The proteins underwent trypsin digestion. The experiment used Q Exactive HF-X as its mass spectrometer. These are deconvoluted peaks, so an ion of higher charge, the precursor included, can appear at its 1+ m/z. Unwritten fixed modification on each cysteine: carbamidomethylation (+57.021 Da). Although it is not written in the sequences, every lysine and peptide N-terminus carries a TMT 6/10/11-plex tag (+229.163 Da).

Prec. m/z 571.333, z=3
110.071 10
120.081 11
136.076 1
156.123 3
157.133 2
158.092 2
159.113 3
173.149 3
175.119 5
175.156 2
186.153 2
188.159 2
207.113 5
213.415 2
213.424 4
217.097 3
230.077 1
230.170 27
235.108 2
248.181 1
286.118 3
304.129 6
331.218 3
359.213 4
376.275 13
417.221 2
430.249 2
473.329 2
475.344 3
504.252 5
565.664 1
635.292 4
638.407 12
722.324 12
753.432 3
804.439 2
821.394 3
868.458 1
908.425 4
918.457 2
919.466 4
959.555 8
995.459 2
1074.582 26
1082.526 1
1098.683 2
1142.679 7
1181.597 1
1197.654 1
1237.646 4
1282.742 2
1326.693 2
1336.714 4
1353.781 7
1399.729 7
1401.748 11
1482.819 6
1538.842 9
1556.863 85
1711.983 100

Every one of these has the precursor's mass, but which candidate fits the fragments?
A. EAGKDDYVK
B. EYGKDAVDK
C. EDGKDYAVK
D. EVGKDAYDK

EAGKDDYVK, listed as A. The b and y ion matches total 13 for A, 4 for B, 6 for C and 4 for D.

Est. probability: 99%
Fragment assignments:
* 1711.983 = precursor
* 230.170 = intact tag
* 1074.582 = b6
* 376.275 = y1
* 638.407 = y3
* 959.555 = b5
* 1353.781 = y8
* 359.213 = b1
* 1336.714 = b8
* 1237.646 = b7
* 753.432 = y4
* 475.344 = y2
* 331.218 = a1
* 1282.742 = y7
* 430.249 = b2
* 136.076 = Imm-Y
* 868.458 = y5